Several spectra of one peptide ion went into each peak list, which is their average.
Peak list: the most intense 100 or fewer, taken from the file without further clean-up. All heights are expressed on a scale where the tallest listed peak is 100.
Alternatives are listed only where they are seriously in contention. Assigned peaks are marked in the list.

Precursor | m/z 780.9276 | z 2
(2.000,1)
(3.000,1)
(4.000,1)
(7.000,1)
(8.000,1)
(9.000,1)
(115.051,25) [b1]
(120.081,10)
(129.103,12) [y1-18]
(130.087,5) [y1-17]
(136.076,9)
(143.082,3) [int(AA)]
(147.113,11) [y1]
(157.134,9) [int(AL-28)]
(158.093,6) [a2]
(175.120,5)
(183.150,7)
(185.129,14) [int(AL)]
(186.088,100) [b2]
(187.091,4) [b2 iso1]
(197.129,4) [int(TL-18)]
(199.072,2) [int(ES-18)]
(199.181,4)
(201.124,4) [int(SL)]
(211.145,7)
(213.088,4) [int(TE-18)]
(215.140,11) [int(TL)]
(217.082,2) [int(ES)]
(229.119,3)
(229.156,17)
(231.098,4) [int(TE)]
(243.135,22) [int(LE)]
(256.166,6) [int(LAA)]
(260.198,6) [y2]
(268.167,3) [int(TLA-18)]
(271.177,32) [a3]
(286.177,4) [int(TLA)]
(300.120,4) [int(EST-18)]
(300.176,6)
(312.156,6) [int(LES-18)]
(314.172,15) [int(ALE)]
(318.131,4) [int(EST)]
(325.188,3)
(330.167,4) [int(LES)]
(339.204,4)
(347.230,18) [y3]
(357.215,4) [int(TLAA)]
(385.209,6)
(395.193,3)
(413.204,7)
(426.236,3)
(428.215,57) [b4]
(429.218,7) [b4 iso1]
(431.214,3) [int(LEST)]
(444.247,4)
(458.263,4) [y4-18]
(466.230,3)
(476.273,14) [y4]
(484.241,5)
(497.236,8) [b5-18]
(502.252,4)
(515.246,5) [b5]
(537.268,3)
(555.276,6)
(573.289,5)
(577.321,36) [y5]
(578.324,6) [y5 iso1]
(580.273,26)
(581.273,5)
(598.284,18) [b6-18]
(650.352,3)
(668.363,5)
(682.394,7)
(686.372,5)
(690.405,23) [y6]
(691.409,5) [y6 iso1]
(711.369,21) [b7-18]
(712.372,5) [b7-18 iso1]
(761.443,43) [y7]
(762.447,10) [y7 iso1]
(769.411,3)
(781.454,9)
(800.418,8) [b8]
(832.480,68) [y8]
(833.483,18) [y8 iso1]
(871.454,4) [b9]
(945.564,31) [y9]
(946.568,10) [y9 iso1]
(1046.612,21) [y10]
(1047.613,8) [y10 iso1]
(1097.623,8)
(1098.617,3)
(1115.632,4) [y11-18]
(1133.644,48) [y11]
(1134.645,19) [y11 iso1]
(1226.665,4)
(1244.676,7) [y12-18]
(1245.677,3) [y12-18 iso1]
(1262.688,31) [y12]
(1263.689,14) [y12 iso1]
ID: [Carbamyl]-AALESTLAAITESLK, probability 99%
Molecular formula: C67H117N17O25
Share of listed intensity explained: 82%
Source protein: DNA-binding protein HU-alpha (hupA, P0ACF0)
Residues: 23-37
Organism: Escherichia coli

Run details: Source organism: Escherichia coli. Ion dissociation was performed by HCD.